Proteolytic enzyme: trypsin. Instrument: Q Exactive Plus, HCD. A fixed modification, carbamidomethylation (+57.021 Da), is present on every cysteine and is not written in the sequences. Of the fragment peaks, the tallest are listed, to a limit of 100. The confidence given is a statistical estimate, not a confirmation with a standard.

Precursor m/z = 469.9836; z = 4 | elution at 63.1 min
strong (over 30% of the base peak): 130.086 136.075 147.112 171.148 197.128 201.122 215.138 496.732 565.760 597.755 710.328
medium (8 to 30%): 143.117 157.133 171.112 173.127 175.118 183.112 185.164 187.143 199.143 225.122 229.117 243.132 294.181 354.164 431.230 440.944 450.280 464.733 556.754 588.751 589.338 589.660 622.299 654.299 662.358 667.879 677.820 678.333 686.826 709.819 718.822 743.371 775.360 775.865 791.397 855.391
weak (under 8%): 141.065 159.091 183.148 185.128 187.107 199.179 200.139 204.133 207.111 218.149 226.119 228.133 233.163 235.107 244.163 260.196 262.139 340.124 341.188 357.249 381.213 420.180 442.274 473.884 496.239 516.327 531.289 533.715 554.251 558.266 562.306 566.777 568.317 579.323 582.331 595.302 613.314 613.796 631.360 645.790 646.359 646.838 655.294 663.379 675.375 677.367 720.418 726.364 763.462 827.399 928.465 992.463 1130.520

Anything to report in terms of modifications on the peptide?
Yes - oxidation on M11.

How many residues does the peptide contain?
The peptide has 15 residues.

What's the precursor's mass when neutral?
The m/z less the proton mass (1.00728), all multiplied by 4, is 1875.905 Da.

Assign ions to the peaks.
147.112 y1; 294.181 y2; 450.280 y3; 579.323 y4; 726.364 y5; 855.391 y6; 992.463 y7; 496.732 y7^2; 554.251 y8^2; 597.755 y9^2; 654.299 y10^2; 718.822 y11^2; 775.360 y12^2; 199.143 b2; 130.086 y1-17; 562.306 y4-17; 662.358 y5-64; 791.397 y6-64; 928.465 y7-64; 464.733 y7-64^2; 1130.520 y9-64; 565.760 y9-64^2; 588.751 y9-18^2; 645.790 y10-17^2; 686.826 y11-64^2; 709.819 y11-18^2; 710.328 y11-17^2; 743.371 y12-64^2; 171.148 a2; 340.124 internal-SDH; 775.865 y12^2+i

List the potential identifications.
#1 VVELEISDHEM(+15.99)ERFK, 99%

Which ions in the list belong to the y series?
y1, y2, y3, y4, y5, y6, y7, y8, y9, y10, y11 and y12.

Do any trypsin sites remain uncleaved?
1, located after R13.

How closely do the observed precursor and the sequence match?
Using the theoretical m/z of 469.9832, one obtains an error of +0.9 ppm.